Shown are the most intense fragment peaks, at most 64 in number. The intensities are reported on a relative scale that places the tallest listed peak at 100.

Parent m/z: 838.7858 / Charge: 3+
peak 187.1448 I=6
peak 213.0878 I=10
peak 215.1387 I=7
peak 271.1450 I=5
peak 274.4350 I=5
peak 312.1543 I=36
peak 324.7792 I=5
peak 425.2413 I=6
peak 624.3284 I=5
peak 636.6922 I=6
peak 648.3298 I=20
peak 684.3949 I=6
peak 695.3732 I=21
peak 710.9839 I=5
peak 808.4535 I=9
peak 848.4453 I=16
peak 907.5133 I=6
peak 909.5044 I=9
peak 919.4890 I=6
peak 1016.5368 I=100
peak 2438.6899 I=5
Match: LTPDVIAQAIVETFPATVTSGNAAK 0.90
Chemical formula: C112H184N28O37
Calculated mass: 2513.3377 Da
Error: -0.9 ppm
Intensity explained: 74%
Cleavages seen: 6 of 24
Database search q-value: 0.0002
Protein's organism: Verticillium dahliae
Observed mass: 2513.336 Da
Residues whose order the peaks leave open: L1-T2, P3-A9, I10-F14, T17-V18, T19-K25
Assigned peaks: a2 (187.1448), PD internal (213.0878), b2 (215.1387), PDV internal (312.1543), PDVI internal (425.2413), y7 (648.3298), y9 (848.4453), b9 (909.5044), y10 (919.4890), y11 (1016.5368)

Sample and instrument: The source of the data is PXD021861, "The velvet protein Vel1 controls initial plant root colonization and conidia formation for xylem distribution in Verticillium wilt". The sample derives from Verticillium dahliae JR2. Mycelium grown 72 h in potato dextrose medium; lysate GFP-Trap pull-down, glycine elution, chloroform-methanol precipitation, RapiGest, trypsin digestion, StageTip cleanup; nanoLC on PepMap C18 50 cm column, Q Exactive HF, HCD, label-free quantification. The sample: strain: JR2; material: mycelium; medium: potato dextrose medium; time: 72 h growth; extract: GFP-Trap affinity pull-down. The peptides come from proteins digested with trypsin. The experiment used Q Exactive HF as its mass spectrometer. Processing: isotope clusters collapsed and converted to charge 1; other peaks left as measured.